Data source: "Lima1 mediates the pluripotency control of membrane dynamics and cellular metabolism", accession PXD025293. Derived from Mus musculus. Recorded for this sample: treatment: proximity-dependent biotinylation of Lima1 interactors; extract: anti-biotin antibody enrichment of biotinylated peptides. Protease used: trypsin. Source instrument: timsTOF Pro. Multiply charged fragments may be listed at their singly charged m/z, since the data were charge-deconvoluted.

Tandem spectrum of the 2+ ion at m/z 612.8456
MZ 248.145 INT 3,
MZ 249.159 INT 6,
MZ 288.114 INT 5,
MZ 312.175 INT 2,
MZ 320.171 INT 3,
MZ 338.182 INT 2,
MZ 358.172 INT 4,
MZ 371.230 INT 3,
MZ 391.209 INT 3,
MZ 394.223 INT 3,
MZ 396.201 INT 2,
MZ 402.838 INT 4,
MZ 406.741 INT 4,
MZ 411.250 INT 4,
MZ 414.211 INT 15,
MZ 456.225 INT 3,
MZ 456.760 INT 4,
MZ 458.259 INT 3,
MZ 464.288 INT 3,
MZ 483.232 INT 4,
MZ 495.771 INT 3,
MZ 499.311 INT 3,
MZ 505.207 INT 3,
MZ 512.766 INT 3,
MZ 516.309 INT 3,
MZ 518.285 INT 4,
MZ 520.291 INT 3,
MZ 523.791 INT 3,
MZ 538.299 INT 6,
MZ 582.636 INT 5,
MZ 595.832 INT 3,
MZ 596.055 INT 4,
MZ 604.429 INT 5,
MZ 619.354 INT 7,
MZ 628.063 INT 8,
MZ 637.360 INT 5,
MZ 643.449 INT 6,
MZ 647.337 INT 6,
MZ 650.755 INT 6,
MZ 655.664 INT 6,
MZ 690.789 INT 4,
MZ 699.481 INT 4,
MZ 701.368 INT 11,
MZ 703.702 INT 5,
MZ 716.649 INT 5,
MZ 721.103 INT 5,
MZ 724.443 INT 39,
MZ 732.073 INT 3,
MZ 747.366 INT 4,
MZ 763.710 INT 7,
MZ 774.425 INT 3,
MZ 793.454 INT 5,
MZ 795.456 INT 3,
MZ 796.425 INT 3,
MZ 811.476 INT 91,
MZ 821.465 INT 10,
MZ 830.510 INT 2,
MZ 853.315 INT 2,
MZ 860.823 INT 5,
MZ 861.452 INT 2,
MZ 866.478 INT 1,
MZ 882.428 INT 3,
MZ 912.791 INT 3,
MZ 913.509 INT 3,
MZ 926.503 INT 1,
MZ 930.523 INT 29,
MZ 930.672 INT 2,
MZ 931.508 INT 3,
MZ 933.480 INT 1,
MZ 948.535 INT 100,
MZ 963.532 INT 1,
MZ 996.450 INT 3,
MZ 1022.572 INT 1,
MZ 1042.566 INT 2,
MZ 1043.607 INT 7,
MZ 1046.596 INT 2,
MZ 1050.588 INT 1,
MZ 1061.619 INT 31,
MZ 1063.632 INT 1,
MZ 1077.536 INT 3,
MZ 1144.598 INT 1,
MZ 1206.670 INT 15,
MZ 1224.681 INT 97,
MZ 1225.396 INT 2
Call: YLHSLSIVHR, 99%
Modifications: none | Chemical formula: C56H89N17O14 | Calculated monoisotopic mass: 1223.6775 Da | Mass error: -0.7 ppm | Bond coverage: 8 of 9 | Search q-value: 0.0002 | Order not fixed by the main ion series: L5-S6
Matched peaks: 948.535: y8, 1224.681: parent, 811.476: y7, 724.443: y6, 1061.619: y9, 930.523: y8-H2O, 414.211: b3, 701.368: b6, 1043.607: y9-H2O, 249.159: a2, 793.454: y7-H2O, 483.232: b4-H2O, 411.250: y3, 394.223: y3-NH3, 913.509: b8, 796.425: b7-H2O, 931.508: y8-NH3, 320.171: internal LHS-H2O, 312.175: y2, 396.201: b3-H2O, 338.182: internal LHS, 1050.588: b9, 1022.572: a9